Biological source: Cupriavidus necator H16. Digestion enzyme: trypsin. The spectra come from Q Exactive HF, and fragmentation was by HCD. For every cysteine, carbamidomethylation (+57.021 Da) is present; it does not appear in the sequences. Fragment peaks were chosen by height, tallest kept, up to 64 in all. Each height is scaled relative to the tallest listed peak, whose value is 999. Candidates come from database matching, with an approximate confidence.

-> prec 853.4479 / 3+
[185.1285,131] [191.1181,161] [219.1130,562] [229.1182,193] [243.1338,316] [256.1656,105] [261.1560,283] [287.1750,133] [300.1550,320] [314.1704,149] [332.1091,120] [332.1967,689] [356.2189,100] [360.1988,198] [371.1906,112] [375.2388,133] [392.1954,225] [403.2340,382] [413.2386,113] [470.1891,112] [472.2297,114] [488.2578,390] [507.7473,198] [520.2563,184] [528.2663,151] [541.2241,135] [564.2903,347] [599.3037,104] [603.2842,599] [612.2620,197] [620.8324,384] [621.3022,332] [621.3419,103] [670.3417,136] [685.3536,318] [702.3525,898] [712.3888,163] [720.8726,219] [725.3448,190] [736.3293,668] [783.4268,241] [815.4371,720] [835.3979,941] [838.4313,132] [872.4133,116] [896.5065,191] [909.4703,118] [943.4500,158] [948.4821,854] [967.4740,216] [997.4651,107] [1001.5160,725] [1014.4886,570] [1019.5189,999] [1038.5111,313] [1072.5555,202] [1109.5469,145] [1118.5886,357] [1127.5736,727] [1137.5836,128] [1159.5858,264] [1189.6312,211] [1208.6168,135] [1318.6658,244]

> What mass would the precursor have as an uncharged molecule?
2557.322 Da, calculated as (m/z − 1.00728) × 3.

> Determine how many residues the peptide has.
It contains 24 residues.

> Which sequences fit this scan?
FAIAPENEAALLEAVALVDTQMNK
Est. probability: 99%

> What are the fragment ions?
{"261.1560": "y(2)", "392.1954": "y(3)", "520.2563": "y(4)", "621.3022": "y(5)", "736.3293": "y(6)", "835.3979": "y(7)", "948.4821": "y(8)", "1019.5189": "y(9)", "1118.5886": "y(10)", "1189.6312": "y(11)", "1318.6658": "y(12)", "219.1130": "b(2)", "332.1967": "b(3)", "403.2340": "b(4)", "872.4133": "b(8)", "943.4500": "b(9)", "1014.4886": "b(10)", "1127.5736": "b(11)", "1001.5160": "y(9)-H2O", "997.4651": "b(10)-NH3", "191.1181": "a(2)", "375.2388": "a(4)", "185.1285": "int AI", "243.1338": "int LE", "256.1656": "int AIA", "314.1704": "int LEA", "356.2189": "int LLE", "371.1906": "int EAVA", "470.1891": "int PENE", "541.2241": "int PENEA", "612.2620": "int PENEAA"}
Likely interfering peptide: LDALDLAAISEDATSAWLVDQGGAR, 3+, precursor 853.43. Ions: b(2) 229.1182, b(3) 300.1550, y(4) 360.1988, b(4) 413.2386, y(5) 488.2578, b(5) 528.2663, y(6) 603.2842, y(7) 702.3525, b(7) 712.3888, b(8) 783.4268, y(8) 815.4371, b(9) 896.5065, y(10) 1072.5555, y(11) 1159.5858